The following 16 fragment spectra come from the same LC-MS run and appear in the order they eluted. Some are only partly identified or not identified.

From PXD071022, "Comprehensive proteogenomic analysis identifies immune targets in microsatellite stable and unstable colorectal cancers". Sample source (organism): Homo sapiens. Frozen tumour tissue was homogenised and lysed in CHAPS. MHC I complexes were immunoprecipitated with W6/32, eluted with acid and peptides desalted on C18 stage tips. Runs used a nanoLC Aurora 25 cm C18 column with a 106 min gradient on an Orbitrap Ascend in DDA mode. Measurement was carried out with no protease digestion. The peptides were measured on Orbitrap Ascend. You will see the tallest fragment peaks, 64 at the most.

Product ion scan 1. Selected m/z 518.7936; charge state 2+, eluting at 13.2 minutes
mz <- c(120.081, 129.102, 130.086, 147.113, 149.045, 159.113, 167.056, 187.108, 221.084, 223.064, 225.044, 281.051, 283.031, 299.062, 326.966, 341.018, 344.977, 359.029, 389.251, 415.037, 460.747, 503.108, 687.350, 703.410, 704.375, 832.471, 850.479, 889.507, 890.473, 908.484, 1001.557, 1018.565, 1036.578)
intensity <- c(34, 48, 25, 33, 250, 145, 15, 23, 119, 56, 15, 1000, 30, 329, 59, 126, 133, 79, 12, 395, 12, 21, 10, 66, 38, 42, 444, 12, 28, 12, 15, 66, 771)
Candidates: {"SVFGKENKK": "high, 99%"}
Calculated monoisotopic mass: 1035.5713 Da | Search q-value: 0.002 | Measured neutral mass: 1035.573 Da | Residues whose order the peaks leave open: S1-V2, G4-E6, N7-K8
Marked peaks:
imm F: 120.081
y1-H2O: 129.102
y1-NH3: 130.086
y1: 147.113
a2: 159.113
b2: 187.108
y3: 389.251
y6: 703.410
y7-H2O: 832.471
y7: 850.479
b8: 890.473
prec: 1036.578

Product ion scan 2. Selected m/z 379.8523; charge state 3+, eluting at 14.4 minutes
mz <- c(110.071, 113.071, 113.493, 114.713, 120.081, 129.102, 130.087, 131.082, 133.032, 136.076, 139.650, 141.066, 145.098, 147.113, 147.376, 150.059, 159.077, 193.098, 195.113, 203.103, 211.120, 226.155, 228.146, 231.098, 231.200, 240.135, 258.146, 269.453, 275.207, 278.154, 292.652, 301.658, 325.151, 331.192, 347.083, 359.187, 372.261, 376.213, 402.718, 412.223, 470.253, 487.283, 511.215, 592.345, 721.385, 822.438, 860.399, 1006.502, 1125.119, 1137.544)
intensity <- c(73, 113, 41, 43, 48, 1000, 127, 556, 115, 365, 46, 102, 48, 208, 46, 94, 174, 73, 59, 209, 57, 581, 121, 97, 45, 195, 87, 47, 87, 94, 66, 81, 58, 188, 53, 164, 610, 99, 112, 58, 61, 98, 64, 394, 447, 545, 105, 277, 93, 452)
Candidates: {"RAMKDEEKM": "fairly high, 90%"}
Calculated monoisotopic mass: 1136.5318 Da | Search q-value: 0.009 | Measured neutral mass: 1136.535 Da | Residues whose order the peaks leave open: R1-A2
Marked peaks:
y1: 150.059
b2-NH3: 211.120
b2: 228.146
y2: 278.154
b5-H2O^2: 292.652
b5^2: 301.658
a3: 331.192
b3: 359.187
b4-NH3: 470.253
b4: 487.283
b7: 860.399
prec: 1137.544
Apparently also in the isolation window: GTSATEGYPKK (3+, m/z 380.20): y1 147.113, b2 159.077, y2 275.207, y3 372.261, y5 592.345, y6 721.385, y7 822.438

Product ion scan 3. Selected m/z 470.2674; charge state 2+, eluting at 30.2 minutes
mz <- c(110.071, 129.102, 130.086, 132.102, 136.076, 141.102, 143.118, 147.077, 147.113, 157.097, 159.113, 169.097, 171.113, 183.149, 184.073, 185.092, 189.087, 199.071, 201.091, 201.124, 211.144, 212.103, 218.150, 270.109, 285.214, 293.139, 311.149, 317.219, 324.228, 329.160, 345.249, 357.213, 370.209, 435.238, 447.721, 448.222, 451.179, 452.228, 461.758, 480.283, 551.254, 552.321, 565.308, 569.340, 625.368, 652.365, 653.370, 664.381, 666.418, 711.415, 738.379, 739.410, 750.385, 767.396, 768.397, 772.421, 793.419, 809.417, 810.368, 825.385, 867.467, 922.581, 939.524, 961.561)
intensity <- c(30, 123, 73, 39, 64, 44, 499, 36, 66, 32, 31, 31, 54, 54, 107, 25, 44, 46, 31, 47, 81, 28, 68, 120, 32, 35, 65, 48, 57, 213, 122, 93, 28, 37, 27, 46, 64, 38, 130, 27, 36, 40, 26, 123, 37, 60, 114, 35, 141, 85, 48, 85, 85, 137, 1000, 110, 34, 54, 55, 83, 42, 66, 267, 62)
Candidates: {"SLNHIVEK": "fairly high, 90%"}
Calculated monoisotopic mass: 938.5185 Da | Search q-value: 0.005 | Source protein: Integrator complex subunit 3 (INTS3, Q68E01) | Organism: Homo sapiens | Measured neutral mass: 938.520 Da | Residues whose order the peaks leave open: S1-L2
Marked peaks:
imm H: 110.071
y1-H2O: 129.102
y1-NH3: 130.086
y1: 147.113
b2: 201.124
y3-H2O: 357.213
y6^2: 370.209
b4: 452.228
prec-NH3^2: 461.758
b5: 565.308
y5: 625.368
b6: 664.381
y6: 739.410
b7: 793.419
prec: 939.524
Apparently also in the isolation window: AVDTAYVAK (2+, m/z 469.25): b2 171.113, y2 218.150, y3 317.219, y4 480.283, y6 652.365, y7 767.396

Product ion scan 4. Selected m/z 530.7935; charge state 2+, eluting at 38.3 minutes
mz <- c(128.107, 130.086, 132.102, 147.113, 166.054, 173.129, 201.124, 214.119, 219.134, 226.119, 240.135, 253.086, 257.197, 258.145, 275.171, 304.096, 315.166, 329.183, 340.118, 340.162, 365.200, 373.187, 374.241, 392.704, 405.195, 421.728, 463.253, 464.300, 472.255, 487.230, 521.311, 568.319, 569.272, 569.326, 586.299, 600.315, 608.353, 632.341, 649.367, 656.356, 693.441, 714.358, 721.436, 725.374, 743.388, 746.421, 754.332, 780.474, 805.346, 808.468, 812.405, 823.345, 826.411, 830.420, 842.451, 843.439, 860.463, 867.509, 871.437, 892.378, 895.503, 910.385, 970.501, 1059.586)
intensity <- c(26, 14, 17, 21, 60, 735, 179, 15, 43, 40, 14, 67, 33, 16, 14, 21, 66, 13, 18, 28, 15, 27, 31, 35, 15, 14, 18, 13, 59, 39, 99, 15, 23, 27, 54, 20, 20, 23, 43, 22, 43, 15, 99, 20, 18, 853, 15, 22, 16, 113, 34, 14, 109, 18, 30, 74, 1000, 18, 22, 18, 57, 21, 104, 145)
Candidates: {"TVNPQFVQK": "high, 99%"}
Calculated monoisotopic mass: 1059.5713 Da | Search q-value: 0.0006 | Source protein: COP9 signalosome complex subunit 3 (COPS3, Q9UNS2) | Organism: Homo sapiens | Measured neutral mass: 1059.572 Da | Residues whose order the peaks leave open: T1-V2
Marked peaks:
y1-NH3: 130.086
y1: 147.113
a2: 173.129
b2: 201.124
internal VN: 214.119
internal PQ: 226.119
y2-NH3: 258.145
y2: 275.171
b3: 315.166
internal NPQ: 340.162
y6-NH3^2: 365.200
internal PQF: 373.187
y3: 374.241
internal PQFV: 472.255
internal NPQF: 487.230
y4: 521.311
internal PQFVQ: 600.315
y5-NH3: 632.341
y5: 649.367
y6: 746.421
y7-NH3: 843.439
y7: 860.463

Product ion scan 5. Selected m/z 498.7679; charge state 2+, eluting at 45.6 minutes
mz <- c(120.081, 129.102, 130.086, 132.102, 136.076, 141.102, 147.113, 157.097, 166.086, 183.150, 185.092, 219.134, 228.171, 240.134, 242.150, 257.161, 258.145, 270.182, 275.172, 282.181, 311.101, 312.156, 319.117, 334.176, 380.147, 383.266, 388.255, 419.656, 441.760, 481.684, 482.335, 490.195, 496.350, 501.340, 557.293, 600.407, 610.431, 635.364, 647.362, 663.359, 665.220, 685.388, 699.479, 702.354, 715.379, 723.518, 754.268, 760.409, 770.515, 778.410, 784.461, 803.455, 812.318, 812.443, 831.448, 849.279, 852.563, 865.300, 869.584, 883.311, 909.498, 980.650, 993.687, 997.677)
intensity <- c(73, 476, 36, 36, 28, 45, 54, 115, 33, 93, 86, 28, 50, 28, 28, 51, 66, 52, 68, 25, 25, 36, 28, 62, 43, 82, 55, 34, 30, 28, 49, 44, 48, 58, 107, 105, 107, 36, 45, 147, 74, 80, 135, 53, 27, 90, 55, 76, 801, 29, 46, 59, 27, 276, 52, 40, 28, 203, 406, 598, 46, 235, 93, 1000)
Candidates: {"SPPRPQPAF": "fairly high, 90%"}
Calculated monoisotopic mass: 995.5189 Da | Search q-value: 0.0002 | Source protein: Reticulon-4 (RTN4, Q9NQC3) | Organism: Homo sapiens | Measured neutral mass: 995.521 Da | Residues whose order the peaks leave open: P3-Q6
Marked peaks:
imm F: 120.081
a2: 157.097
y1: 166.086
b2: 185.092
y3: 334.176
a6: 635.364
b6: 663.359
b7: 760.409
a8: 803.455
y7: 812.443
b8: 831.448
y8: 909.498
Apparently also in the isolation window: KVAVVLIQK (2+, m/z 499.34): y1 147.113, b2 228.171, y2 275.172, y3 388.255, y4 501.340, y5 600.407, b6 610.431, y6 699.479, b7 723.518, y7 770.515, y8 869.584

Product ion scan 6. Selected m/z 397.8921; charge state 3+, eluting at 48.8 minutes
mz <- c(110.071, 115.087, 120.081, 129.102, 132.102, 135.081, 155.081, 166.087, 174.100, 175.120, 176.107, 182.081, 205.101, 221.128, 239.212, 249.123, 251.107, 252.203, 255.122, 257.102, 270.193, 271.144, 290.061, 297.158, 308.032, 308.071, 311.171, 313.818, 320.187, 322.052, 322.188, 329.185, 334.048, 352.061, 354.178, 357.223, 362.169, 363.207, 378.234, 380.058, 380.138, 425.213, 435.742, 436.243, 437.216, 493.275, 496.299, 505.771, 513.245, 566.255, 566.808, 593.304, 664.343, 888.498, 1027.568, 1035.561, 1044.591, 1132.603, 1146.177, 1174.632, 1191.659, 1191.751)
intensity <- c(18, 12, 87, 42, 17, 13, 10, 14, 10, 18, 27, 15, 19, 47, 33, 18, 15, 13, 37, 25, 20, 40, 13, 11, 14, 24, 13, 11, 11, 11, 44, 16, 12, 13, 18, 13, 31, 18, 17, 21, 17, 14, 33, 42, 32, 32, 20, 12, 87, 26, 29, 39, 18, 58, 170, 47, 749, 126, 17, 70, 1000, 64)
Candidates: {"RLSRLEDRF": "fairly high, 90%"}
Calculated monoisotopic mass: 1190.6520 Da | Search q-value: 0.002 | Source protein: EMILIN-1 (EMILIN1, Q9Y6C2) | Organism: Homo sapiens | Measured neutral mass: 1190.654 Da | Residues whose order the peaks leave open: R4-L5
Marked peaks:
imm F: 120.081
y1: 166.087
b2: 270.193
y2: 322.188
b3: 357.223
b6^2: 378.234
b7^2: 435.742
y3: 437.216
b4-NH3: 496.299
y4: 566.255
y8: 1035.561
prec: 1191.659

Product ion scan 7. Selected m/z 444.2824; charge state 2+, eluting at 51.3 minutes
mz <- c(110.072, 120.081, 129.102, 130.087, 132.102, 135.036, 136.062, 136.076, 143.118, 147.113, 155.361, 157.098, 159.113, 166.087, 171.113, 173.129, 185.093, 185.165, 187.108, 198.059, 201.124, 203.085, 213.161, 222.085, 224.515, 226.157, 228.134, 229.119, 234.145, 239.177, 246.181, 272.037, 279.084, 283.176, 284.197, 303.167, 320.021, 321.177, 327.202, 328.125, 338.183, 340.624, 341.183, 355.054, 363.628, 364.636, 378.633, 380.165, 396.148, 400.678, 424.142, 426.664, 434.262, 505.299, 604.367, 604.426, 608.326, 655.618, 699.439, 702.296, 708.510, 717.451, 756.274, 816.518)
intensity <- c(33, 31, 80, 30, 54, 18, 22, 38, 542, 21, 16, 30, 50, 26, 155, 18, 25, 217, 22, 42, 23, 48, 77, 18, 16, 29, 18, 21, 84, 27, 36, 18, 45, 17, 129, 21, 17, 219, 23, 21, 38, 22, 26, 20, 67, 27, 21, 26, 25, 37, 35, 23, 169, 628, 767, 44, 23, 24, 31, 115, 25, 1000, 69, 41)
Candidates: {"AVIVALSSK": "high, 99%"}
Calculated monoisotopic mass: 886.5488 Da | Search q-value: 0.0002 | Source protein: Ubiquitin-conjugating enzyme E2 K (UBE2K, P61086) | Organism: Homo sapiens | Measured neutral mass: 886.550 Da | Residues whose order the peaks leave open: none
Marked peaks:
y1-H2O: 129.102
y1-NH3: 130.087
a2: 143.118
y1: 147.113
b2: 171.113
internal LS-CO: 173.129
internal VI-CO: 185.165
internal LS: 201.124
internal VI: 213.161
y2: 234.145
b3: 284.197
y3-H2O: 303.167
y3: 321.177
y4: 434.262
y5: 505.299
y6: 604.367
y7-H2O: 699.439
y7: 717.451
y8: 816.518

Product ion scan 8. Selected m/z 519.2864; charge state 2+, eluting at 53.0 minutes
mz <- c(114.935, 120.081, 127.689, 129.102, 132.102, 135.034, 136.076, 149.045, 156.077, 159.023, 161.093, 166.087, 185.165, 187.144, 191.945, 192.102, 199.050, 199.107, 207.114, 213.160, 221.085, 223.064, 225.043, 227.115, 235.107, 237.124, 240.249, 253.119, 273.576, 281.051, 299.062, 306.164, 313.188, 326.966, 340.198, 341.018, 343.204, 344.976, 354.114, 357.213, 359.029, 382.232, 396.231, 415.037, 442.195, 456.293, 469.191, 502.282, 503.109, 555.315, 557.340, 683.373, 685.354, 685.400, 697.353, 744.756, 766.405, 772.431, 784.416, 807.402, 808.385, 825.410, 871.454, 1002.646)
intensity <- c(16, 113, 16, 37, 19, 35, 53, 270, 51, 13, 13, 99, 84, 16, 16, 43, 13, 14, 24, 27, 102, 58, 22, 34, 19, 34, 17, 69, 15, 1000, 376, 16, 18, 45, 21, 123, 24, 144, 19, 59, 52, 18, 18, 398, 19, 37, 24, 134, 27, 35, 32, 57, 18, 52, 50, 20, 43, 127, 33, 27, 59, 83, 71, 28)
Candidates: {"IVQDEILAH": "fairly high, 90%"}
Calculated monoisotopic mass: 1036.5553 Da | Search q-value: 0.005 | Source protein: DNA-directed RNA polymerases I and III subunit RPAC1 (POLR1C, O15160) | Organism: Homo sapiens | Measured neutral mass: 1036.558 Da | Residues whose order the peaks leave open: I1-V2, D4-I6
Marked peaks:
y1: 156.077
a2: 185.165
b2: 213.160
y2: 227.115
y3: 340.198
y6: 697.353
y7-H2O: 807.402
y7-NH3: 808.385
y7: 825.410

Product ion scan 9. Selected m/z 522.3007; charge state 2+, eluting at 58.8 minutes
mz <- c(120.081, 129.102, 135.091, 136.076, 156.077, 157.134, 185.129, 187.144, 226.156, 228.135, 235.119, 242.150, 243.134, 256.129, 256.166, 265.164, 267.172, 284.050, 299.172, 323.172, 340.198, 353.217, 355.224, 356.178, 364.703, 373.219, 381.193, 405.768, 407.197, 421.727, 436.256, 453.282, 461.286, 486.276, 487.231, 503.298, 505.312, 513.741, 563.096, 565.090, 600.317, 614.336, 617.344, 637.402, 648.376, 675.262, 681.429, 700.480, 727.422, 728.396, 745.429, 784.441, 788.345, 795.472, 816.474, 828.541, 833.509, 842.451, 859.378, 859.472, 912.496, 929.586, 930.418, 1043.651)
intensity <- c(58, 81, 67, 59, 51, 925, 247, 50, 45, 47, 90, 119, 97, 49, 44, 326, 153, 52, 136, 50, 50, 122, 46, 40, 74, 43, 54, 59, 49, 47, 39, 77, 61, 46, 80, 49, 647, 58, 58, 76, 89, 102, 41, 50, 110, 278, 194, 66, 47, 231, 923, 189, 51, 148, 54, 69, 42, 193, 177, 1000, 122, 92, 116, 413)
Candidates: {"AINPKLM(ox)QL": "high, 99%"}
Calculated monoisotopic mass: 1042.5845 Da | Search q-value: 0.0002 | Source protein: Probable ATP-dependent RNA helicase DDX17 (DDX17, Q92841) | Organism: Homo sapiens | Measured neutral mass: 1042.587 Da | Residues whose order the peaks leave open: A1-I2, K5-L6
Marked peaks:
a2: 157.134
b2: 185.129
internal PK: 226.156
internal IN: 228.135
y2-H2O: 242.150
y2-NH3: 243.134
b3: 299.172
internal NPK: 340.198
y6-NH3^2: 364.703
y6^2: 373.219
y3: 407.197
y7-NH3^2: 421.727
internal INPK: 453.282
internal PKLM(ox): 486.276
internal PKLM(ox)Q: 614.336
b6: 637.402
y5: 648.376
y6-CH4SO: 681.429
y6-NH3: 728.396
y6: 745.429
b7: 784.441
y7-CH4SO: 795.472
y7-NH3: 842.451
y7: 859.472
b8: 912.496

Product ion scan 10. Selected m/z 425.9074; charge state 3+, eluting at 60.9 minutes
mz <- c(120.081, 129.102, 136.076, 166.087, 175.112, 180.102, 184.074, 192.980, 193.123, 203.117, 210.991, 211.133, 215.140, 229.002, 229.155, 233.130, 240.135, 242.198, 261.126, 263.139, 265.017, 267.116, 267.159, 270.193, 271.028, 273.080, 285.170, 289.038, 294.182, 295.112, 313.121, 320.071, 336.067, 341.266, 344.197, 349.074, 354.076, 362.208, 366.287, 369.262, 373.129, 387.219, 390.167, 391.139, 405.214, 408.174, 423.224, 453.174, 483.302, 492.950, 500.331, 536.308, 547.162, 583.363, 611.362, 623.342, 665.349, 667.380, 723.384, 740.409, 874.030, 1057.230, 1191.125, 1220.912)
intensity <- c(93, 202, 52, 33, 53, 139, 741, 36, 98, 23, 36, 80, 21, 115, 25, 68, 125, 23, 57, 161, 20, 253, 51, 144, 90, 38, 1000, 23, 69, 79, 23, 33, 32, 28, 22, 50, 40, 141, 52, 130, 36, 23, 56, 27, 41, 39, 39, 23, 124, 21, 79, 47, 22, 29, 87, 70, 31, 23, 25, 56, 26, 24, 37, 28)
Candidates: {"RLVNQEIEKF": "high, 99%"}
Calculated monoisotopic mass: 1274.6983 Da | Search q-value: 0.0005 | Source protein: KH domain-containing, RNA-binding, signal transduction-associated protein 3 (KHDRBS3, O75525) | Organism: Homo sapiens | Measured neutral mass: 1274.700 Da | Residues whose order the peaks leave open: R1-L2
Marked peaks:
imm F: 120.081
y1: 166.087
a2: 242.198
b2: 270.193
y2: 294.182
a3: 341.266
b3: 369.262
y3-H2O: 405.214
y3: 423.224
b4: 483.302
y4: 536.308
b5: 611.362
y5: 665.349
b6-NH3: 723.384
b6: 740.409

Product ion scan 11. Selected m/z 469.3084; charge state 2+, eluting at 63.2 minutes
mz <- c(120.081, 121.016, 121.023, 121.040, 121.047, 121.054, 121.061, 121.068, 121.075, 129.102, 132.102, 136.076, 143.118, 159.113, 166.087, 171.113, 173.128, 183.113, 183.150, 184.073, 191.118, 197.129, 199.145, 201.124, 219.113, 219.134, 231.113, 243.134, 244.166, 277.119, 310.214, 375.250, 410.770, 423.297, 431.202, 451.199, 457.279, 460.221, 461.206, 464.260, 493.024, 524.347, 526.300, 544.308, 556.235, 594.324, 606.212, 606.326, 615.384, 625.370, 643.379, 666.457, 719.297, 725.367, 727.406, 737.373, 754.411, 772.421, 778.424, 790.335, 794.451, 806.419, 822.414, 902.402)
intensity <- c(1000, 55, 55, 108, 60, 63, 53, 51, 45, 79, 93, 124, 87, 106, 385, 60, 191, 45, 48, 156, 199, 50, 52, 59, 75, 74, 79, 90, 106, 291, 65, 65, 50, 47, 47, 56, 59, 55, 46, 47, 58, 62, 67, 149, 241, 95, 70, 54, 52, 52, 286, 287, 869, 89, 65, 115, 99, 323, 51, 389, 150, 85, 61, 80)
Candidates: {"PVLLTPKAV": "low, 60%"}
Measured neutral mass: 936.602 Da
Marked peaks:
y2-H2O: 171.113
b2: 197.129
b3: 310.214
b7^2: 375.250
b8^2: 410.770
b4: 423.297
b5: 524.347

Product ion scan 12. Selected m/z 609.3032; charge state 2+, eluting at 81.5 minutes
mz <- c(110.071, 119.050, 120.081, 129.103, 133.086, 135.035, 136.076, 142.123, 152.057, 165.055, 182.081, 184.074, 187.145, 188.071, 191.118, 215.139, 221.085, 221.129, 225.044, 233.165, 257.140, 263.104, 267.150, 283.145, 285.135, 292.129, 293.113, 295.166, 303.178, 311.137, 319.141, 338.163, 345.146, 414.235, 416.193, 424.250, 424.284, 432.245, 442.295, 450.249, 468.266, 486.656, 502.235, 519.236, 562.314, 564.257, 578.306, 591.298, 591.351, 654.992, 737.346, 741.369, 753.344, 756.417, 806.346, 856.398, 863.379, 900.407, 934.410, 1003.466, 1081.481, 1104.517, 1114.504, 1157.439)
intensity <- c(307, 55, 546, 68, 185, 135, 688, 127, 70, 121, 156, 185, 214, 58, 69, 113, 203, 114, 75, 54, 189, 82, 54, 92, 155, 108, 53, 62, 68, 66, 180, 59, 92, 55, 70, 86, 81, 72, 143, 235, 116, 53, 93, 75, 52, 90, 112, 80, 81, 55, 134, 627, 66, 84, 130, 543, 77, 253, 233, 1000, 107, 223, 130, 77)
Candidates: {"LTFDYQFQR": "high, 99%"}
Calculated monoisotopic mass: 1216.5877 Da | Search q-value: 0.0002 | Source protein: Histone-lysine N-methyltransferase SETD2 (SETD2, Q9BYW2) | Organism: Homo sapiens | Measured neutral mass: 1216.592 Da | Residues whose order the peaks leave open: Q8-R9
Marked peaks:
imm F: 120.081
imm Y: 136.076
a2: 187.145
b2: 215.139
internal FD: 263.104
internal YQ: 292.129
y2: 303.178
y3: 450.249
y7^2: 502.235
y4: 578.306
y5: 741.369
y6: 856.398
y7: 1003.466
y8: 1104.517
Apparently also in the isolation window: HFAFYAYHY (2+, m/z 609.77): y1 182.081, b2 285.135, y2 319.141, b6 737.346, y6 863.379, b7 900.407, y7 934.410, y8 1081.481

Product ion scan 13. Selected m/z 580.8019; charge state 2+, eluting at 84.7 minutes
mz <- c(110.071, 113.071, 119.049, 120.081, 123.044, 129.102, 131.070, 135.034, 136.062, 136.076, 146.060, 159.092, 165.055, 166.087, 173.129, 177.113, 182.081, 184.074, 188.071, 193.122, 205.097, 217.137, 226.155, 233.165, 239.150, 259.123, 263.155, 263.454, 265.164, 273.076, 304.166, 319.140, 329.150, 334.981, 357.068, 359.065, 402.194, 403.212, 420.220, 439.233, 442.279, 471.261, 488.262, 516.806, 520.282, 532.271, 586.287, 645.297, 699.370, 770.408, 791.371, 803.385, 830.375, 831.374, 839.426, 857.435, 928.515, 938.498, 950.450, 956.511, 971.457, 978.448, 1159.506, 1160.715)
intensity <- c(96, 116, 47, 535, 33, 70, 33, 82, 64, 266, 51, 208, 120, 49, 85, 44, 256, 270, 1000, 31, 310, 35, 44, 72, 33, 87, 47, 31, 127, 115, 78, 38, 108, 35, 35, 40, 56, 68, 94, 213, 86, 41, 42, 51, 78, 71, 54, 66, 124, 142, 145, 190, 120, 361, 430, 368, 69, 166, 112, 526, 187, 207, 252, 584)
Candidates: {"KQVDDLASVW": "high, 99%"}
Calculated monoisotopic mass: 1159.5873 Da | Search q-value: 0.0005 | Source protein: Pre-mRNA-splicing factor SYF1 (XAB2, Q9HCS7) | Organism: Homo sapiens | Measured neutral mass: 1159.589 Da | Residues whose order the peaks leave open: K1-D4
Marked peaks:
imm W: 159.092
y1: 205.097
b2-H2O: 239.150
y2: 304.166
b8-H2O^2: 420.220
b4: 471.261
b5: 586.287
b6: 699.370
b7: 770.408
b8-H2O: 839.426
b8: 857.435
a9: 928.515
b9-H2O: 938.498
b9: 956.511

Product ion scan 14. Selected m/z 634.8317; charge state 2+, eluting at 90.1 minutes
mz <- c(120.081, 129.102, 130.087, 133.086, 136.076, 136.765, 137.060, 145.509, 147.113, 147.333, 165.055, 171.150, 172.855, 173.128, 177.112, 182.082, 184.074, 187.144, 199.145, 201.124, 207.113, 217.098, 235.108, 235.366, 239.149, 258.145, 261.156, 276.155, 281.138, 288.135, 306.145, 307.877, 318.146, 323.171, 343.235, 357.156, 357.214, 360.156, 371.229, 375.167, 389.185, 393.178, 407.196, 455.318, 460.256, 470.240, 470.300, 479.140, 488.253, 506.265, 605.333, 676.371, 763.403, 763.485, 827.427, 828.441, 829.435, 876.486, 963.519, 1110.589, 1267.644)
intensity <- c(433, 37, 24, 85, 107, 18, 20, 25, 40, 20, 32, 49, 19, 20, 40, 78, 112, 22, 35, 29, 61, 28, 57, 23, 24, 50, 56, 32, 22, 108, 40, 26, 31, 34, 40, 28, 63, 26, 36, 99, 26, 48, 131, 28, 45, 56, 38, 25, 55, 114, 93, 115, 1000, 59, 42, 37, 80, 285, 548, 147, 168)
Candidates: {"GTFSISAVVMEK": "high, 99%"}
Calculated monoisotopic mass: 1267.6482 Da | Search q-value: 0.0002 | Source protein: Bridge-like lipid transfer protein family member 1 (BLTP1, Q2LD37) | Organism: Homo sapiens | Measured neutral mass: 1267.649 Da | Residues whose order the peaks leave open: G1-T2
Marked peaks:
imm F: 120.081
y1-H2O: 129.102
y1-NH3: 130.087
y1: 147.113
internal VV-CO: 171.150
internal SI-CO: 173.128
internal VV: 199.145
internal SI: 201.124
internal FS-CO: 207.113
internal FS-H2O: 217.098
internal FS: 235.108
y2-H2O: 258.145
y2: 276.155
b3-H2O: 288.135
b3: 306.145
internal SAVV: 357.214
internal VME: 360.156
internal ISAV: 371.229
b4-H2O: 375.167
y3-H2O: 389.185
b4: 393.178
y3: 407.196
b5-H2O: 488.253
b5: 506.265
y5: 605.333
y6: 676.371
b8: 763.403
y8: 876.486
y9: 963.519
y10: 1110.589

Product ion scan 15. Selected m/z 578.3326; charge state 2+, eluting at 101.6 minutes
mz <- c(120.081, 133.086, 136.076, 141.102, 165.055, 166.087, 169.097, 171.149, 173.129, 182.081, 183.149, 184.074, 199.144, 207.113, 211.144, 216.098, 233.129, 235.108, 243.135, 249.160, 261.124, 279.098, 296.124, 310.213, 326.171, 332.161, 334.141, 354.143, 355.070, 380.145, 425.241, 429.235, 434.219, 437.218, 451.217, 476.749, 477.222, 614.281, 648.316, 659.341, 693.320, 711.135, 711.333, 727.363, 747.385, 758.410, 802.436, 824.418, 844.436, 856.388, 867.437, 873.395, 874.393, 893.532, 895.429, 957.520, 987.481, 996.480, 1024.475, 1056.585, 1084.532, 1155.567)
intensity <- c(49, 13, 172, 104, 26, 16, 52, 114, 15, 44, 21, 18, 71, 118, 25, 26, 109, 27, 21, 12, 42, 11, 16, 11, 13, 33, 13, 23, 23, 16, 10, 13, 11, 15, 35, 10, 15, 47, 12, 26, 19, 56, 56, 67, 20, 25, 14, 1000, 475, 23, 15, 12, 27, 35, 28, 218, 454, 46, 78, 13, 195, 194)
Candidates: {"VVLPVRYFY": "high, 99%"}
Calculated monoisotopic mass: 1154.6488 Da | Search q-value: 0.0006 | Source protein: Protein O-glucosyltransferase 3 (POGLUT3, Q7Z4H8) | Organism: Homo sapiens | Measured neutral mass: 1154.651 Da | Residues whose order the peaks leave open: R6-F8
Marked peaks:
imm F: 120.081
imm Y: 136.076
a2: 171.149
y1: 182.081
b2: 199.144
internal VLP: 310.213
y4: 648.316
y5: 747.385
y6: 844.436
y7: 957.520
y8: 1056.585

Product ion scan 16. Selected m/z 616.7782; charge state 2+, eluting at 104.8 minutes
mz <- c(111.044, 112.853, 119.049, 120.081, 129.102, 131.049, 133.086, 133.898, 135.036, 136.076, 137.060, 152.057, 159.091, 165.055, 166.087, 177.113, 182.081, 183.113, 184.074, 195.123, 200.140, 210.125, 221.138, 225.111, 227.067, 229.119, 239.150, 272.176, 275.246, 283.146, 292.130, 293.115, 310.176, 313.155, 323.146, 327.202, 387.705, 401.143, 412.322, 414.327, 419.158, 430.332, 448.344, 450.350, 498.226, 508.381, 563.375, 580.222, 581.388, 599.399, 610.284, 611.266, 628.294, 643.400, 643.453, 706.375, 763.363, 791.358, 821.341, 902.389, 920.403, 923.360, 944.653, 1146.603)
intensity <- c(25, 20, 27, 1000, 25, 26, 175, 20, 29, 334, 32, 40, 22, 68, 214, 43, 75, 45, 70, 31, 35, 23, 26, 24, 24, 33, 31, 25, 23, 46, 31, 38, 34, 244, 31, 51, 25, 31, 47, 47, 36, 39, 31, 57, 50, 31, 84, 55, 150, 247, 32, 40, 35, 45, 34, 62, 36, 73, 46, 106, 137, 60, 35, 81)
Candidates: {"QVVEDGYEFF": "high, 99%"}
Calculated monoisotopic mass: 1231.5397 Da | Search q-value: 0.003 | Measured neutral mass: 1231.542 Da | Residues whose order the peaks leave open: Q1-V3, E4-G6
Marked peaks:
imm F: 120.081
imm Y: 136.076
y1: 166.087
a2: 200.140
b2-H2O: 210.125
internal VE: 229.119
internal YE: 293.115
b3-NH3: 310.176
y2: 313.155
b3: 327.202
b6-H2O: 610.284
b6-NH3: 611.266
b6: 628.294
a7: 763.363
b7: 791.358
b8-H2O: 902.389
b8: 920.403